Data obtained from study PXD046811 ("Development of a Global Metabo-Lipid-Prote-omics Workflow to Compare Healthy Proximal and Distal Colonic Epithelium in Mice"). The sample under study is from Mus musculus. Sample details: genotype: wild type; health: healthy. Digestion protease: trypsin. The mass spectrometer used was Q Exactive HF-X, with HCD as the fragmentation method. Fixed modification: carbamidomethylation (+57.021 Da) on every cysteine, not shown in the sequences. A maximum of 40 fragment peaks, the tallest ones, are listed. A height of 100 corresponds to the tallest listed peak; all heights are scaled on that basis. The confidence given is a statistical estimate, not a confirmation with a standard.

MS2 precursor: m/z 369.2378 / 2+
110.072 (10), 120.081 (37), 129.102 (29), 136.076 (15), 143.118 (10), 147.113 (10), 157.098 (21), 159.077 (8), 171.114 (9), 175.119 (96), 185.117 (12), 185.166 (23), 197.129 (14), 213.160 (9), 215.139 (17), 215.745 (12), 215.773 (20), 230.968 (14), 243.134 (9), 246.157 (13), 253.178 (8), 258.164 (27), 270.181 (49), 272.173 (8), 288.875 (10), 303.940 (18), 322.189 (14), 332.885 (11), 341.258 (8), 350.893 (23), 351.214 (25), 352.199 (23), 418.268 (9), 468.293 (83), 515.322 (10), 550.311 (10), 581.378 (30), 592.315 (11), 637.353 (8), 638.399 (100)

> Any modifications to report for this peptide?
No modifications to list.

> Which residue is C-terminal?
R, arginine.

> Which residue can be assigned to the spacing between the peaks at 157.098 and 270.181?
For a gap of 113.083, the match is leucine or isoleucine (L/I), with residue mass 113.084.

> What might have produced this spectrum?
VGIVPPR (very likely)

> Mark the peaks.
175.12	y1
272.17	y2
468.29	y4
581.38	y5
638.40	y6
157.10	b2
270.18	b3
351.21	y3-18
352.20	y3-17
129.10	a2
143.12	internal GI-28
171.11	internal GI
185.17	internal IV-28
197.13	internal VP
213.16	internal IV

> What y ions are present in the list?
y1, y2, y4, y5 and y6.

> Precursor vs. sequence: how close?
From the calculated m/z, 369.2371, an error of +2.0 ppm follows.

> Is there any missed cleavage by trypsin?
None were missed.

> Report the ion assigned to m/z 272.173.
m/z 272.173 is due to y2, that is, the last 2 residues (PR), charge 1+.